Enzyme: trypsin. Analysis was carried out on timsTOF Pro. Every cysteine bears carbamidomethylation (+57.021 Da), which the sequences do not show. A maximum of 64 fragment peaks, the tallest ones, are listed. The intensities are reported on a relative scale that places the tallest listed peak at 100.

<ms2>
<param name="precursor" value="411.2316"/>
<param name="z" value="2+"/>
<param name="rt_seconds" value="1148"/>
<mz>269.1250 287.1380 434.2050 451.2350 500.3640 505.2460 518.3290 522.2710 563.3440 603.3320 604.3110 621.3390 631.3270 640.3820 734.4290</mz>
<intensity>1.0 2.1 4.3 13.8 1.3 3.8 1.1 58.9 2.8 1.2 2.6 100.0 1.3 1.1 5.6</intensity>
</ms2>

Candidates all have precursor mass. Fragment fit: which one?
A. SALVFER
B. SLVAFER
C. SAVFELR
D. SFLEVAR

Option B. The number of matched b and y ions is 2 for A, 4 for B, 1 for C and 1 for D.

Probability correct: 99%
What each peak is:
621.3390  y5
522.2710  y4
451.2350  y3
734.4290  y6
434.2050  y3-NH3
505.2460  y4-NH3
604.3110  y5-NH3
287.1380  y2-NH3
603.3320  y5-H2O